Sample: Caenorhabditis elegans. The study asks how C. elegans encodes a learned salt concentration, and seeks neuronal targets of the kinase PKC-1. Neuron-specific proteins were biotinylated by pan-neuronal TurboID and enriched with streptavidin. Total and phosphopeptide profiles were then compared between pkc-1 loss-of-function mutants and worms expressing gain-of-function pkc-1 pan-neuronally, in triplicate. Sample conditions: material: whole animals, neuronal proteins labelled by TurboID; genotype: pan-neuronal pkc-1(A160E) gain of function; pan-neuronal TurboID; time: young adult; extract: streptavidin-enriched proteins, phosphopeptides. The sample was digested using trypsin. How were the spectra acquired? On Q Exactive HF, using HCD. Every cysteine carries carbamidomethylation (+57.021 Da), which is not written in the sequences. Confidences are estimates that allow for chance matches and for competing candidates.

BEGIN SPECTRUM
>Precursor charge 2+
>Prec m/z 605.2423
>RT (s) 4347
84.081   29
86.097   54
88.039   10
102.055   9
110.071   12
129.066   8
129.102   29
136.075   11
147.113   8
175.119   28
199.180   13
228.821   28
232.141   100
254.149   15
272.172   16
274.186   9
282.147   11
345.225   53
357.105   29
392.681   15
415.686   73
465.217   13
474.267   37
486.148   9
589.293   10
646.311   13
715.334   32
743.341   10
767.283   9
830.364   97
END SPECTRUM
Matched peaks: 232.141 is y2, 830.364 is y8-H3PO4, 415.686 is y8-H3PO4 2+, 86.097 is imm. L/I, 345.225 is y3, 474.267 is y4, 715.334 is y7-H3PO4, 175.119 is y1, 254.149 is a3, 465.217 is y9-H3PO4 2+, 646.311 is y6, 282.147 is b3, 589.293 is y5, 88.039 is imm. D, 767.283 is b8-H3PO4, 102.055 is imm. E
Best match: [Gln->pyro-Glu]-QAVDS[Phospho]GDEIGR (0.99)
Mods: cyclisation to pyroglutamate on the N-terminus and phosphorylation on S5
Calculated mass: 1208.4711 Da
Precursor error: -0.8 ppm
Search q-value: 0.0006
From protein: Reticulon-like protein (ret-1, G5EDI2)
Location: 2854-2864
Species: Caenorhabditis elegans
Observed mass: 1208.470 Da
Order not fixed by the main ion series: Q1-V3, D4-S5